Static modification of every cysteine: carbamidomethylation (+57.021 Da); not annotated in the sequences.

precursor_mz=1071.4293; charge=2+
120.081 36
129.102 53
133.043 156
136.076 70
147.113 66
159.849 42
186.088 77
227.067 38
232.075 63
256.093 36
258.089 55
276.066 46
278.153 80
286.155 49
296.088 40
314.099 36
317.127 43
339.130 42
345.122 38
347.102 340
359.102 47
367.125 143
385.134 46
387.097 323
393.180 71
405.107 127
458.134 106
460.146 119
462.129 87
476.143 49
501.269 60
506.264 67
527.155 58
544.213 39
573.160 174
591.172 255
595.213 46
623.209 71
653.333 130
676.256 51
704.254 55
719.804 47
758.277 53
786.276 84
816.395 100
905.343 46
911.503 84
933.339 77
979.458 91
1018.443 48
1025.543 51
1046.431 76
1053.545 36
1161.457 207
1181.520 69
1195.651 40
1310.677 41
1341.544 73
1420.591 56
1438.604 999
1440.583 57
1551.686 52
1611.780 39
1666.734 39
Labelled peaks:
m/z 147.113: y1 +K
m/z 278.153: y2 +M
m/z 393.180: y3 +D
m/z 506.264: y4 +L
m/z 653.333: y5 +F
m/z 816.395: y6 +Y
m/z 979.458: y7 +Y
m/z 1181.520: y9 +SD
m/z 1341.544: y10 +C
m/z 1438.604: y11 +P
m/z 719.804: y11++
m/z 1551.686: y12 +I
m/z 405.107: b3 +EDC
m/z 476.143: b4 +A
m/z 591.172: b5 +D
m/z 704.254: b6 +I
m/z 129.102: y1-H2O
m/z 1420.591: y11-H2O
m/z 227.067: b2-H2O
m/z 387.097: b3-H2O
m/z 458.134: b4-H2O
m/z 573.160: b5-H2O
m/z 676.256: a6
m/z 232.075: internal CA
m/z 258.089: internal PC
m/z 276.066: internal DC
m/z 345.122: internal PCS
m/z 347.102: internal DCA
m/z 460.146: internal PCSD
m/z 462.129: internal DCAD
m/z 623.209: internal PCSDY
m/z 786.276: internal PCSDYY
m/z 120.081: imm F
m/z 133.043: imm C(cam)
m/z 136.076: imm Y
Peptide candidates:
1) EDCADIPCSDYYFLDMK | confident
Modifications: only the fixed ones
Chemical formula: C92H132N20O33S3
Precursor mass error: +0.6 ppm
Backbone bonds with an ion: 13 of 16
Order not fixed by the main ion series: E1-C3, S9-D10

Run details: Sample conditions: organism: Metallosphaera javensis; material: whole cells; treatment: none (host monoculture). Cleavage enzyme: trypsin. Mass spectrometer Orbitrap Exploris 480, fragmentation HCD.